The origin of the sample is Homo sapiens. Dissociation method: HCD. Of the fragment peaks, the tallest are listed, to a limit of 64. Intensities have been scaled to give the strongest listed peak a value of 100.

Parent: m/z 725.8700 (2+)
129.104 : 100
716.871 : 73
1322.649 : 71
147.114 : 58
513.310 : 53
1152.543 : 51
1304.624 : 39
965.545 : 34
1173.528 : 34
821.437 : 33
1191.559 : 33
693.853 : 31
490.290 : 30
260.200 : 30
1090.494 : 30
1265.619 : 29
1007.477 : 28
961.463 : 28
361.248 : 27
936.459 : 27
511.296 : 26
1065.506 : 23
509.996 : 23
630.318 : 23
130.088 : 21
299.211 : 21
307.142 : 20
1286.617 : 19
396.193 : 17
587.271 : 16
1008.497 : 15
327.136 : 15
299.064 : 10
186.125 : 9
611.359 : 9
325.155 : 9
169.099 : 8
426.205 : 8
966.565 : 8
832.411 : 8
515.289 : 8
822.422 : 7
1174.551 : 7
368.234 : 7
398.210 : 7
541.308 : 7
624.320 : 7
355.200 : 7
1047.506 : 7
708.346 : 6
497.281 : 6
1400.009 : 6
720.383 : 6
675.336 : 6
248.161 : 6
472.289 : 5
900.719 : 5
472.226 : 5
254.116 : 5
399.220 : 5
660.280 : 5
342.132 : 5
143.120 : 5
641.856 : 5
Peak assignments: 129.104 y1-H2O; 130.088 y1-NH3; 147.114 y1; 169.099 b2-NH3; 186.125 b2; 260.200 y2; 299.211 b3; 307.142 b6-NH3++; 361.248 y3; 368.234 b4-H2O; 472.226 b9-H2O++; 472.289 y4-H2O; 490.290 y4; 497.281 b5-H2O; 515.289 b5; 587.271 b11-H2O++; 624.320 y11-H2O++; 630.318 b6; 716.871 parent-H2O++; 720.383 y6; 821.437 y7; 832.411 b8; 936.459 y8; 961.463 b9; 1047.506 y9-H2O; 1065.506 y9; 1090.494 b10; 1152.543 y10; 1173.528 b11-H2O; 1191.559 b11; 1265.619 y11; 1286.617 b12-H2O; 1304.624 b12; 1322.649 y12
Sequences that fit:
* KGLSEDTTEETLK, 0.99
Elemental formula: C60H103N15O26 | Monoisotopic mass: 1449.7199 Da | Precursor mass error: +3.8 ppm | Protein match: Nucleolin (NCL, P19338) | Organism: Homo sapiens | Measured neutral mass: 1449.725 Da | Order not fixed by the main ion series: none